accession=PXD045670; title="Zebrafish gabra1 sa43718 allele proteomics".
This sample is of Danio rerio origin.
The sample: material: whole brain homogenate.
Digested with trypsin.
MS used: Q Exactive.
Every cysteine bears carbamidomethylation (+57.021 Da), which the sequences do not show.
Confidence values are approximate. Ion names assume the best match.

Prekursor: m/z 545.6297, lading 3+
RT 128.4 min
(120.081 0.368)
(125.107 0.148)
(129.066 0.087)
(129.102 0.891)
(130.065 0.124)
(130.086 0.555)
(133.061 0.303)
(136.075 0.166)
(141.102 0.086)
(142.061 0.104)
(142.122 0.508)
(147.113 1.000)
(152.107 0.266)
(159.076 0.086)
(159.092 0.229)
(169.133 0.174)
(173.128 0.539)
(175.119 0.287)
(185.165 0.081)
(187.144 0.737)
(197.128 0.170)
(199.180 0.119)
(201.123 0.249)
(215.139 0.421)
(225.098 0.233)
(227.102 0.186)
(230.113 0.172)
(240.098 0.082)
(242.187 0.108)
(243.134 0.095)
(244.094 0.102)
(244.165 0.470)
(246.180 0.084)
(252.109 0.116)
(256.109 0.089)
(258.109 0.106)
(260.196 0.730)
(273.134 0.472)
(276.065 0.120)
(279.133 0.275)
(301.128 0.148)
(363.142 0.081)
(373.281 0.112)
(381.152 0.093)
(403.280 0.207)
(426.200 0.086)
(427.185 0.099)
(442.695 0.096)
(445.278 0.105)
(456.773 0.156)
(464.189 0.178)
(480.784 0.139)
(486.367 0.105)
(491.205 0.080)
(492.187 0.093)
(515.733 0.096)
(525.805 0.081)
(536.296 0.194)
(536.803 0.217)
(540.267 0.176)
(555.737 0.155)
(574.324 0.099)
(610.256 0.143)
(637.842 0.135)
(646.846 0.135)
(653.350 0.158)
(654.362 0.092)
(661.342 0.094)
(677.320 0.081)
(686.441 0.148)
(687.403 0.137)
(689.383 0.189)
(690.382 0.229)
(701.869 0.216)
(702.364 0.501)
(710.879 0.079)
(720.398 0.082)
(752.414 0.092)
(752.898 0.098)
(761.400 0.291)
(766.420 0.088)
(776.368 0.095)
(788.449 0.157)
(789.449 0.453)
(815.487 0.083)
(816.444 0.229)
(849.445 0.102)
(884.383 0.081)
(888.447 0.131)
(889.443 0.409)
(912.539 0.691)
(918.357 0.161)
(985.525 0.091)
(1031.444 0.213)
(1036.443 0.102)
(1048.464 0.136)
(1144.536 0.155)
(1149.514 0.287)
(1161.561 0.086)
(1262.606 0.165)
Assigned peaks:
y1+ 147.113
y2+ 260.196
y3+ 373.281
y3++ 187.144
y4+ 486.367
y6+ 686.441
y7+ 815.487
y8+ 912.539
y8++ 456.773
y11++ 646.846
y12++ 710.879
y13++ 761.400
b2+ 215.139
b10+ 1149.514
b11+ 1262.606
y1-H2O+ 129.102
y1-NH3+ 130.086
y2-H2O+ 242.187
y11-H2O++ 637.842
y12-H2O++ 701.869
y12-NH3++ 702.364
b2-H2O+ 197.128
int(ENH-H2O) 363.142
int(ENH) 381.152
int(PEAE) 427.185
int(PEAEL) 540.267
int(PEAELI) 653.350
Sequences that fit:
* LTQENHPEAELILK | near certain, 99%
Mods: none
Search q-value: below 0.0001
Source protein: Spectrin alpha chain, non-erythrocytic 1 (sptan1, A0A8M9PQF2)
Protein positions: 215-228
Neutral mass: 1633.867 Da